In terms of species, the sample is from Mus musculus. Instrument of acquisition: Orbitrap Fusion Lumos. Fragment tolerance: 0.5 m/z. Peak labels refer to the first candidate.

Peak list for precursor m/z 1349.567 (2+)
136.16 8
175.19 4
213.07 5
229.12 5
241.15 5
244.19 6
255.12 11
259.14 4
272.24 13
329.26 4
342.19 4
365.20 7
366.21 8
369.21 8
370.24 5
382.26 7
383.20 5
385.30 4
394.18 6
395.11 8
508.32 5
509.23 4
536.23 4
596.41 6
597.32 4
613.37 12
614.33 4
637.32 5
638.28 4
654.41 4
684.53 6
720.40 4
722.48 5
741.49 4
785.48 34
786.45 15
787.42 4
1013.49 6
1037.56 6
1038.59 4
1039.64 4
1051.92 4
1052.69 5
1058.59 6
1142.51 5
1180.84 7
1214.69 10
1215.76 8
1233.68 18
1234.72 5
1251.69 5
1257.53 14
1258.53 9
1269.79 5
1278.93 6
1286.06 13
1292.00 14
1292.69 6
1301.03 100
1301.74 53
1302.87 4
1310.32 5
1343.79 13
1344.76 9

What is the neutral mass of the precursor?
Mass (neutral) 2697.119 Da, computed as (m/z − 1.00728) × 2.

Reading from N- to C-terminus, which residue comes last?
R, arginine.

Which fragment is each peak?
y1 = 175.19; b2-H3PO4 = 241.15; y2-NH3 = 255.12; y2 = 272.24; b3-H3PO4 = 369.21; y3 = 385.30; y5 = 613.37; y5 iso1 = 614.33; b5-H3PO4 = 654.41; y6 = 684.53; b12-H3PO4++ = 722.48; y7 = 785.48; y7 iso1 = 786.45; b8-H3PO4 = 1013.49; y10 = 1058.59; b9-H3PO4 = 1142.51; y12 = 1214.69; y12 iso1 = 1215.76; b10-H3PO4 = 1257.53; b10-H3PO4 iso1 = 1258.53; precursor-H3PO4++ = 1301.03; y13 = 1343.79; y13 iso1 = 1344.76

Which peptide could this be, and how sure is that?
[Acetyl]-S[Phospho]EQERETEEDEGVASDTAPMLPR (85%); [Acetyl]-SEQERET[Phospho]EEDEGVASDTAPMLPR (15%)

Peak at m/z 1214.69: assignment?
m/z: 1214.69 | Ion: y12 | Description: the last 12 residues (GVASDTAPMLPR), charge 1+

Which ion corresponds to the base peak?
The signal at m/z 1301.03 is annotated precursor-H3PO4++: the whole peptide after loss of phosphoric acid.